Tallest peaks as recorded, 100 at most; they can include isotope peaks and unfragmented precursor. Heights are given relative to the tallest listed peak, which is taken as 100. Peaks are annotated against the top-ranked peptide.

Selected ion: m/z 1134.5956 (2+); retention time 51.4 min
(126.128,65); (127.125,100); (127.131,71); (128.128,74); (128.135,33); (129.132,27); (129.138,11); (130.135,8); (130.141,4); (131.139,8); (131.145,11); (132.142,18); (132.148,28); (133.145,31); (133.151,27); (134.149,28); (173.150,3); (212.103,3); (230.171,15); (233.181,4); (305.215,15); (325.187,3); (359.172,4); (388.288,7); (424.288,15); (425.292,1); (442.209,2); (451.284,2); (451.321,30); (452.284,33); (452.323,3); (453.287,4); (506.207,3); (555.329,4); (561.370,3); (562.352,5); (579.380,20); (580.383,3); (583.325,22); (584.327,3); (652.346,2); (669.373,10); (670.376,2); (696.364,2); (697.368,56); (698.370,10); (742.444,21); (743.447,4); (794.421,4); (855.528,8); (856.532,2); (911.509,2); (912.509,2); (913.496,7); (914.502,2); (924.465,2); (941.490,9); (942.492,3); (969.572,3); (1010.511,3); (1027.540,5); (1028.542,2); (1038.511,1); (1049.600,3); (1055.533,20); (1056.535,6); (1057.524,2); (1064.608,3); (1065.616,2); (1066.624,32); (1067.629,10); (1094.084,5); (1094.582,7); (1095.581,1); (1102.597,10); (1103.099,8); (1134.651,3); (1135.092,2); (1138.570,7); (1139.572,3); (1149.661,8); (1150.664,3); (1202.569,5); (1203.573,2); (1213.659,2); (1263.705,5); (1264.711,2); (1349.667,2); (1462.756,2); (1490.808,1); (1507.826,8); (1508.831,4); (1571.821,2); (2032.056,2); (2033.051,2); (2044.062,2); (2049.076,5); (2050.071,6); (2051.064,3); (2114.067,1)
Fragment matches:
- 127.125: reporter
- 128.128: reporter
- 127.131: reporter
- 126.128: reporter
- 697.368: b3
- 452.284: b1
- 128.135: reporter
- 1066.624: y6
- 133.145: reporter
- 451.321: y1
- 134.149: reporter
- 132.148: reporter
- 133.151: reporter
- 129.132: reporter
- 583.325: b2
- 742.444: y3
- 579.380: y2
- 1055.533: b6
- 132.142: reporter
- 305.215: whole tag
- 424.288: a1
- 131.145: reporter
- 129.138: reporter
- 698.370: b3 isotope
- 1067.629: y6 isotope
- 669.373: a3
- 1102.597: precursor-64^2
- 941.490: b5
- 1103.099: precursor-64^2 isotope
- 131.139: reporter
- 855.528: y4
- 1507.826: y10-64
- 1149.661: y7-64
- 130.135: reporter
- 1138.570: b7-64
- 913.496: a5
- 1056.535: b6 isotope
- 562.352: y2-17
- 1202.569: b7
- 1263.705: y8-64
- 1027.540: a6
- 130.141: reporter
- 1508.831: y10-64 isotope
- 794.421: b4
- 359.172: int(NPF)
- 555.329: a2
- 743.447: y3 isotope
- 453.287: b1 isotope
- 584.327: b2 isotope
- 506.207: int(PFNM(+15.99))
- 212.103: int(NP)
- 325.187: int(PNL)
- 1139.572: b7-64 isotope
- 452.323: y1 isotope
- 1049.600: y6-17
- 942.492: b5 isotope
- 580.383: y2 isotope
- 1150.664: y7-64 isotope
- 561.370: y2-18
- 969.572: y5
- 670.376: a3 isotope
- 1203.573: b7 isotope
- 1028.542: a6 isotope
- 1462.756: b10-64
- 924.465: b5-17
- 914.502: a5 isotope
- 1264.711: y8-64 isotope
- 856.532: y4 isotope
- 1571.821: y10
- 1349.667: b9-64
- 1213.659: y7
- 425.292: a1 isotope
- 1038.511: b6-17
ID: (+304.21)-FMNPFNM(+15.99)PNLYQK(+304.21)
Confidence in the match: 99%
PTMs: a TMTpro tag on the N-terminus, oxidation on M7 and a TMTpro tag on K13; Monoisotopic mass: 2267.1728 Da; Source protein: Stress-induced-phosphoprotein 1 (STIP1, P31948); Residues: 124-136; Measured neutral mass: 2267.177 Da; Order not shown by the fragments: none

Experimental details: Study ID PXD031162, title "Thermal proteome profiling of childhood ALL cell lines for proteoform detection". The specimen is from Homo sapiens. Proteins were digested with trypsin. The instrument was Q Exactive HF, and the fragmentation method was HCD.